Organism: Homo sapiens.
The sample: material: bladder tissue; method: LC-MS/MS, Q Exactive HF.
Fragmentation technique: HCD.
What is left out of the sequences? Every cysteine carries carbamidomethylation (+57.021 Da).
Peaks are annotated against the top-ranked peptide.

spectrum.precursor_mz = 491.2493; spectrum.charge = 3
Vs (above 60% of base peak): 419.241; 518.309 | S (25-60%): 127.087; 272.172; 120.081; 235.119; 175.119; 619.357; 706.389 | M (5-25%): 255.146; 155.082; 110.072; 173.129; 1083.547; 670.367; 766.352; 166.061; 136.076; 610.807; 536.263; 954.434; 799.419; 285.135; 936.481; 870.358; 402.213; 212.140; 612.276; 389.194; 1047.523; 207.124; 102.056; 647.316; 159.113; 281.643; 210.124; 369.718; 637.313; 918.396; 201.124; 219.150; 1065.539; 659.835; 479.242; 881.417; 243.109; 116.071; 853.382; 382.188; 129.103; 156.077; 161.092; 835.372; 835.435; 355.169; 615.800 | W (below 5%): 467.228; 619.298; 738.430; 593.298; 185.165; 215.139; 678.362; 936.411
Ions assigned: y1 at 175.119; y2 at 272.172; y3 at 419.241; y3(2+) at 210.124; y4 at 518.309; y5 at 619.357; y6 at 706.389; y7 at 835.435; y8 at 936.481; y9 at 1083.547; y10(2+) at 610.807; b2 at 155.082; b4 at 389.194; b5 at 536.263; b6 at 637.313; b7 at 766.352; b8 at 853.382; b9 at 954.434; y2-NH3 at 255.146; y3-NH3 at 402.213; y9-H2O at 1065.539; b6-H2O at 619.298; b8-H2O at 835.372; a2 at 127.087; int TV-CO at 173.129; int TV at 201.124; int PH-CO at 207.124; int PH at 235.119; int HF at 285.135; int PHF at 382.188; int PPHF at 479.242; int PHFTE at 612.276; Imm-E at 102.056; Imm-H at 110.072; Imm-F at 120.081
Leading candidate: GPPHFTESTVFPR
Probability correct: 0.99
Mods: none
Calculated monoisotopic mass: 1470.7256 Da
Error: +0.3 ppm
Backbone bonds with an ion: 11 of 12
From protein: Eukaryotic translation initiation factor 2A (EIF2A, Q9BY44)